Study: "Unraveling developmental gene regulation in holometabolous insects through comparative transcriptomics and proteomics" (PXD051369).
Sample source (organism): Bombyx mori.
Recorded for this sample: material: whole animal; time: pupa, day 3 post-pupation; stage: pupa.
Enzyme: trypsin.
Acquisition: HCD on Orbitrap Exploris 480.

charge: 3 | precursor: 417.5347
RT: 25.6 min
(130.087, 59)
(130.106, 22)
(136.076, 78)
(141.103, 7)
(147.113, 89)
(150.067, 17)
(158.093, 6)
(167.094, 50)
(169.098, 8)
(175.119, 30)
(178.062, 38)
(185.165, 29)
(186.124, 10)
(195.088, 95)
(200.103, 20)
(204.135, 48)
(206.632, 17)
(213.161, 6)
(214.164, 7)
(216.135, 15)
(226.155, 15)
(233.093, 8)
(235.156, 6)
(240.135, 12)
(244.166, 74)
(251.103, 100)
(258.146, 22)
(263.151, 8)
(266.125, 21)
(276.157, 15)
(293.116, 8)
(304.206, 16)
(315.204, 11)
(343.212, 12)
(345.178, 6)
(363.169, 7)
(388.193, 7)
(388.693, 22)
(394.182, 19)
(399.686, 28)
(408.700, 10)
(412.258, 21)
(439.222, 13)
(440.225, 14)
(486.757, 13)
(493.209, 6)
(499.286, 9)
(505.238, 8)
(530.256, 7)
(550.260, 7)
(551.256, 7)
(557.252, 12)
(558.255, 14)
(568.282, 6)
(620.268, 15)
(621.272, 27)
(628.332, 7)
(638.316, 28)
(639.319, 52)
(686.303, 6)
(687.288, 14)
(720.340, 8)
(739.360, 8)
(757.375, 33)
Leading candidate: DYSKEESPAPK
Probability correct: 99%
Alternative assignments: n/a
Modified residues: none
Calculated mass: 1249.5826 Da
Precursor error: -0.3 ppm
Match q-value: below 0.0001
Source protein: Cytochrome c oxidase subunit NDUFA4 (101739922, A0A8R2M8Q6)
Protein positions: 70-80
Precursor neutral mass: 1249.582 Da
Order not shown by the fragments: S3-K4
Explained peaks:
251.103	a2
147.113	y1
136.076	immonium Y
244.166	y2
130.087	y1-NH3
757.375	y7
412.258	y4
206.632	y4^2
226.155	y2-H2O
486.757	y9^2
315.204	y3
499.286	y5
739.360	y7-H2O
628.332	y6
345.178	internal SKE
568.282	y10^2